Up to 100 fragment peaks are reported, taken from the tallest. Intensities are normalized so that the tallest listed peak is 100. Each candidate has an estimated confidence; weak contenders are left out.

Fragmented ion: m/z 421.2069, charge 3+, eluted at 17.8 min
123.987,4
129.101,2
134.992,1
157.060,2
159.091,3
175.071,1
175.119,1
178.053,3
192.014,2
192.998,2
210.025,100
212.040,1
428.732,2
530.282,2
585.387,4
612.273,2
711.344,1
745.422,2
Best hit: SDWQC(+57.02)PGKKR
Confidence: strong
Other contenders: none close
Mods: carbamidomethylation on C5 | Formula: C53H84N18O16S | Calculated mass: 1260.6033 Da | Bond coverage: 4 of 9 | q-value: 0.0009 | Organism: Homo sapiens | Residues the ladder does not order: S1-D2, W3-Q4, P6-K9
What each peak is: 175.119 = y1; 585.387 = y5; 745.422 = y6; 530.282 = y8^2; 428.732 = y7-NH3^2; 175.071 = a2; 159.091 = imm. W

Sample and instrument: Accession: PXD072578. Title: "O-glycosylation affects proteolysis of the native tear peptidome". Source species: Homo sapiens. Sample details: material: tear fluid; extract: endogenous peptides (10 kDa filtrate). No protease step here; the peptides were measured undigested. The peptide ions were fragmented by HCD; the mass spectrometer was Orbitrap Eclipse.